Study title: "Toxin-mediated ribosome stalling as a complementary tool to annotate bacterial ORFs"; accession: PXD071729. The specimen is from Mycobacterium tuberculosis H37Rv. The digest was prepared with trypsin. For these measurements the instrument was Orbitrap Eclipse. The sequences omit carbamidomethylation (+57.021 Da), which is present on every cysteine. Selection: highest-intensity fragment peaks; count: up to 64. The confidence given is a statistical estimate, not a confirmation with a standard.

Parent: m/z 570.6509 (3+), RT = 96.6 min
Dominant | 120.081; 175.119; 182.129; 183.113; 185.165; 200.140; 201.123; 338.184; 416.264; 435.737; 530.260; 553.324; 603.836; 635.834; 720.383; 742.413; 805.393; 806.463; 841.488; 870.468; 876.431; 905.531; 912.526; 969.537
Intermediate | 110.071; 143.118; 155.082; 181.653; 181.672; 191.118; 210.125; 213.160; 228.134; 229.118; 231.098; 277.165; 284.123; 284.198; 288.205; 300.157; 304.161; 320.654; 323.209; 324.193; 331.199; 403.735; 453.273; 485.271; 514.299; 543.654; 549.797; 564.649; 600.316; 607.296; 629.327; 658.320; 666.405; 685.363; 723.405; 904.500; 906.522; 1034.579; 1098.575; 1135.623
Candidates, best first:
1) QVLVATEVGM(ox)LHQLR | 0.99
Modified residues: oxidation on M10 | Precursor error: +0.8 ppm | Backbone bonds with an ion: 12 of 14 | From protein: Quinolinate synthase (nadA, P9WJK1) | Location: 269-283 | Measured neutral mass: 1708.931 Da
Ion assignments:
m/z 110.07: immonium H
m/z 175.12: y1
m/z 200.14: a2
m/z 210.13: b2-H2O
m/z 228.13: b2
m/z 277.17: y4²⁺
m/z 284.20: LVA internal
m/z 288.21: y2
m/z 323.21: b3-H2O
m/z 324.19: b3-NH3
m/z 403.74: y7-CH4SO²⁺
m/z 416.26: y3
m/z 435.74: y7²⁺
m/z 453.27: y8-CH4SO²⁺
m/z 485.27: y8²⁺
m/z 549.80: y9²⁺
m/z 553.32: y4
m/z 564.65: prec-H2O³⁺
m/z 600.32: y10²⁺
m/z 603.84: y11-CH4SO²⁺
m/z 635.83: y11²⁺
m/z 666.41: y5
m/z 685.36: y12²⁺
m/z 723.41: b7-H2O
m/z 806.46: y7-CH4SO
m/z 870.47: y7
m/z 905.53: y8-CH4SO
m/z 969.54: y8
m/z 1034.58: y9-CH4SO
m/z 1098.58: y9
m/z 1135.62: y10-CH4SO
Looks chimeric with: GQHVANLLAFQPEER/3 at m/z 570.30, with y2 304.16, y4 530.26, b6 607.30, y5 658.32, b7 720.38, y6 805.39, y7 876.43, b9 904.50